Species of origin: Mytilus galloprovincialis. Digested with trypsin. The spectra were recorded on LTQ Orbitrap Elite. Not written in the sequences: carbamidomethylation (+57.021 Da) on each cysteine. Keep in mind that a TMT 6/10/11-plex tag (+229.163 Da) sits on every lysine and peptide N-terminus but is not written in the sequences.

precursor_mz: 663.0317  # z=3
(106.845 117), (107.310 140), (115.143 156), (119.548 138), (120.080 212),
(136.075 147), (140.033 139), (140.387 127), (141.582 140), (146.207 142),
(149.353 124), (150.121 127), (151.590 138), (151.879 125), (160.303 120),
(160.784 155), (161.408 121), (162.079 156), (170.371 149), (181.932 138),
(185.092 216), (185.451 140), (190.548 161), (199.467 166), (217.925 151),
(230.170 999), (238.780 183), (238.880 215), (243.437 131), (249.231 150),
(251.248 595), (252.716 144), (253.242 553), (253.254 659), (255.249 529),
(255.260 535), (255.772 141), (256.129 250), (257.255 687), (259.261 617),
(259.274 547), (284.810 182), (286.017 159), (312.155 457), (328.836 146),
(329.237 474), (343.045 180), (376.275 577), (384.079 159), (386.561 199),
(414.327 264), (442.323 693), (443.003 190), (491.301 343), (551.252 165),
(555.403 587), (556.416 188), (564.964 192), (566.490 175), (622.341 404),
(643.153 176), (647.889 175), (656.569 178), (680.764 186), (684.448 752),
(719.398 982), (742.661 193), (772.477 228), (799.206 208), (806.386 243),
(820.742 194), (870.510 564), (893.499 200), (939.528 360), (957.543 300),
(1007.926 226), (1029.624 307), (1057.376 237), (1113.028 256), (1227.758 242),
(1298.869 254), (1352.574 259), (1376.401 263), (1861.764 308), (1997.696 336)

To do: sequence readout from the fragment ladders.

For precursor m/z 663.0317 and charge 3+: neutral mass 1986.073 Da.

Stepping through the y ions from the C-terminus, beginning from water plus a proton (19.018):
y1 376.275: +357.257 = K(+229.16)
y2 491.301: +115.026 = D
y3 622.341: +131.040 = M
y4 719.398: +97.057 = P
MH+ minus the last y ion: 1267.68 = residues not identified by this step

b series, N-terminal residue first, counted from a proton (1.007):
b1 329.237: +328.230 = V with the terminal +229.16
b2 442.323: +113.086 = L/I
b3 555.403: +113.080 = L/I
b4 684.448: +129.045 = E
b? 870.510: +186.062 = possibly W, or A + D, or E + G
b? 957.543: +87.033 = S

The complement of y 719.398 lies 311.15 from b 957.543: residues not identified by this step

The steps fix VLLE(186.062 Da)S(311.15 Da)PMDK, where a mass stands for residues that they leave open. Any L could be I.

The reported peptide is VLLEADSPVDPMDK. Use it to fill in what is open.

186.062 Da is AD, whose residues add up to 186.064.
311.15 Da is PVD, whose residues add up to 311.148.
Calculated mass 1986.075 Da; observed 1986.073 Da.

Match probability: 99%
Peak annotations:
| m/z | ion |
|---|---|
| 376.275 | y1+ |
| 491.301 | y2+ |
| 622.341 | y3+ |
| 719.398 | y4+ |
| 329.237 | b1+ |
| 442.323 | b2+ |
| 555.403 | b3+ |
| 684.448 | b4+ |
| 870.510 | b6+ |
| 957.543 | b7+ |
| 939.528 | b7-H2O+ |
| 414.327 | a2+ |
| 312.155 | internal PVD |
| 230.170 | whole tag |